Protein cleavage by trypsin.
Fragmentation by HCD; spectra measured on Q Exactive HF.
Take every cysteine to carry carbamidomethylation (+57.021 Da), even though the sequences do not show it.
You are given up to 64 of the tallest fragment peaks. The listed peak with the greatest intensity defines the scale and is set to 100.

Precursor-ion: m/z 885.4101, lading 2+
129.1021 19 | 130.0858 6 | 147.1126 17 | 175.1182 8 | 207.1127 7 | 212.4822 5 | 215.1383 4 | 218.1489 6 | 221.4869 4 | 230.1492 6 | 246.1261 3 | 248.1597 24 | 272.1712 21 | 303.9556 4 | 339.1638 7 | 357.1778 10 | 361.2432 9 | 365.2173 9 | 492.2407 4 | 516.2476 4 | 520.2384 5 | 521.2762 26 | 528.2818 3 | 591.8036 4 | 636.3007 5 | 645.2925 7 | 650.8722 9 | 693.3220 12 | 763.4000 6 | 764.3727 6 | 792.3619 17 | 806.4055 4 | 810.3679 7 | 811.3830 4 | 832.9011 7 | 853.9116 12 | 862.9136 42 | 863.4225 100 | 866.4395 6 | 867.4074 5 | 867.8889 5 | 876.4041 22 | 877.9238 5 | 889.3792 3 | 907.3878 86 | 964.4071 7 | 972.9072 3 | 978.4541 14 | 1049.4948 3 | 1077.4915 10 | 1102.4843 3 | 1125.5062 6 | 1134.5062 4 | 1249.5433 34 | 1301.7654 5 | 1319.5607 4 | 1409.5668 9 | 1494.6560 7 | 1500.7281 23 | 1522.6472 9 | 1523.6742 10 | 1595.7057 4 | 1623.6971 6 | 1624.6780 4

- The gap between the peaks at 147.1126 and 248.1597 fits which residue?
  Delta = 101.0471; match: threonine (T) (residue mass 101.0477).

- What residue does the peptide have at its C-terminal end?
  The residue is lysine (K).

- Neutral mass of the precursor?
  1768.806 Da. Working: subtract the proton mass 1.00728 from the m/z, then multiply by 2.

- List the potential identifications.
  GSSQREFN[Deamidated]GLGDCLTK [99%]

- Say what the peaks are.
  m/z 863.4225: y8
m/z 907.3878: b8
m/z 1249.5433: b12
m/z 521.2762: y4
m/z 248.1597: y2
m/z 876.4041: parent-H2O++
m/z 129.1021: y1-H2O
m/z 147.1126: y1
m/z 792.3619: b7
m/z 978.4541: y9
m/z 693.3220: y6
m/z 1077.4915: b10
m/z 1409.5668: b13
m/z 1522.6472: b14
m/z 361.2432: y3
m/z 964.4071: b9
m/z 645.2925: b6
m/z 1494.6560: a14
m/z 1623.6971: b15
m/z 230.1492: y2-H2O
m/z 130.0858: y1-NH3
m/z 636.3007: y5
m/z 806.4055: y7
m/z 215.1383: internal LT
m/z 516.2476: b5
m/z 1595.7057: a15
m/z 1134.5062: b11
m/z 889.3792: b8-H2O
m/z 1049.4948: a10

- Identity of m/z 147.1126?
  m/z 147.1126: y1, the last residue (K), charge 1+.

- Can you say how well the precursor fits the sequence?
  The error is +0.4 ppm, given a calculated m/z of 885.4098.